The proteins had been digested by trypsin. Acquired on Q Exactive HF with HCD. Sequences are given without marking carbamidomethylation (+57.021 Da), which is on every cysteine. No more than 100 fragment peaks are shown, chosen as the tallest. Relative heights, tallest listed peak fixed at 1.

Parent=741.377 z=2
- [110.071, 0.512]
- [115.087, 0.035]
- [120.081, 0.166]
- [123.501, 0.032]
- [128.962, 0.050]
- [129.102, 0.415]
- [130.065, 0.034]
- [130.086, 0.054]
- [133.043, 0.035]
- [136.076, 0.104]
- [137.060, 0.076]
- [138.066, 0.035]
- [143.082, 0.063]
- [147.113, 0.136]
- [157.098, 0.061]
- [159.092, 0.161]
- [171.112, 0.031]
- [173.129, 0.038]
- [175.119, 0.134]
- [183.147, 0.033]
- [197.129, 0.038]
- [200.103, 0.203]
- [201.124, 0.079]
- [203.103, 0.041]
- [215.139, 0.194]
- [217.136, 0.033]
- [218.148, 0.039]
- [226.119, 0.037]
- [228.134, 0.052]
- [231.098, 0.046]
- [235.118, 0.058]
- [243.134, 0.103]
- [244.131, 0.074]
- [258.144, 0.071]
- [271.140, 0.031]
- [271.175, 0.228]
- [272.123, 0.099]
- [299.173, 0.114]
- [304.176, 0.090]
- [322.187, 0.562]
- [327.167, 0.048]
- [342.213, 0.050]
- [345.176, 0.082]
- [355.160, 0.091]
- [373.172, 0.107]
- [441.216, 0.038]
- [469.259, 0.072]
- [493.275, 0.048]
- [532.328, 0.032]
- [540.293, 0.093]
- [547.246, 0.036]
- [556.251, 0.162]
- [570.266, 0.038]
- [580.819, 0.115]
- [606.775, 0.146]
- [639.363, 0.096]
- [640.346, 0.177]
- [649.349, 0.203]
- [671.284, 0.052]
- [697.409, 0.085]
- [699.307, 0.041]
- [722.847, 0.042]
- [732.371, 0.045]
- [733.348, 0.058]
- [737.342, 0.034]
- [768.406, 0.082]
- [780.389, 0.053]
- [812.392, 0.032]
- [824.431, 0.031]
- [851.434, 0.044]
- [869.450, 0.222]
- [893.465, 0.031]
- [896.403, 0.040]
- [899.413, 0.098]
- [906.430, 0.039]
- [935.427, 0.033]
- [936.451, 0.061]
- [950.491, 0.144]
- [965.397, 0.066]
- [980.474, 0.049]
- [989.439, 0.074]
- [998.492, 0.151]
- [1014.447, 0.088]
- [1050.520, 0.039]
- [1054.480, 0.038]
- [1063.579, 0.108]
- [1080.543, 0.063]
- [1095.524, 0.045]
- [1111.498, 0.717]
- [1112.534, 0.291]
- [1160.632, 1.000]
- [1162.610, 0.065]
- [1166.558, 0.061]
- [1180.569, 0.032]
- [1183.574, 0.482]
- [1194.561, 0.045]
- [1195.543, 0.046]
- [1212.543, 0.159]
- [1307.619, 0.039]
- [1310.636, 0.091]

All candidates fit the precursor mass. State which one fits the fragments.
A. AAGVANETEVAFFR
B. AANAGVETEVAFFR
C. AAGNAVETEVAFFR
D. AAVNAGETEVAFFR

Select A (AAGVANETEVAFFR). Matched ions (b and y): 14 for A, 10 for B, 11 for C and 10 for D.

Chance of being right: 0.99
Fragment matches:
115.09: a2
120.08: Imm-F
143.08: b2
175.12: y1
200.10: b3
228.13: internal AGV
271.18: a4
299.17: b4
304.18: y2-H2O
322.19: y2
469.26: y3
540.29: y4
639.36: y5
732.37: precursor-H2O++
768.41: y6
851.43: y7-H2O
869.45: y7
980.47: y8-H2O
998.49: y8
1095.52: y9-NH3
1112.53: y9
1166.56: y10-NH3
1183.57: y10
1307.62: b13